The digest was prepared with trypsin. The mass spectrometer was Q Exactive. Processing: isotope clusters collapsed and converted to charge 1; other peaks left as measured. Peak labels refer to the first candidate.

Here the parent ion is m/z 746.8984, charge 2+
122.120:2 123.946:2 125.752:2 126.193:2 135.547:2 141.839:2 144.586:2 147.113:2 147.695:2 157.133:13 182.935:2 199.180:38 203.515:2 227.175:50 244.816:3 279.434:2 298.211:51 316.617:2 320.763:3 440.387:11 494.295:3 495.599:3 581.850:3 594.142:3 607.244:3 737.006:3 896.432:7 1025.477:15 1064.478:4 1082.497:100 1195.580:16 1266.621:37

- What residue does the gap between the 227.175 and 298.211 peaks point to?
  Peak-to-peak difference 71.036; matches alanine (A), residue mass 71.037.

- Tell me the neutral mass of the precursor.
  In daltons, 1491.782, from (m/z − 1.00728) × 2.

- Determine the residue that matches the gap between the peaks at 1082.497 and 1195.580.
  The step is 113.083; leucine or isoleucine (L/I) has residue mass 113.084 and matches it.

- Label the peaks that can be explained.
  {"y(1)": 147.113, "y(4)": 494.295, "y(8)": 896.432, "y(9)": 1025.477, "y(10)": 1082.497, "y(11)": 1195.580, "y(12)": 1266.621, "b(2)": 227.175, "b(3)": 298.211, "y(10)-H2O": 1064.478, "a(2)": 199.180}

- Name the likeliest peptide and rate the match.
  LLAIGETDDASFIK
Reliability: near certain

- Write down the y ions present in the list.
  y1, y4, y8, y9, y10, y11 and y12.

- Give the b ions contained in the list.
  b2 and b3.

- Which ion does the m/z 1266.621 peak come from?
  m/z 1266.621 is identified as y(12), representing the last 12 residues (AIGETDDASFIK), charge 1+.

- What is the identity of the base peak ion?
  The peak at m/z 1082.497 is assigned to y(10), which represents the last 10 residues (GETDDASFIK), charge 1+.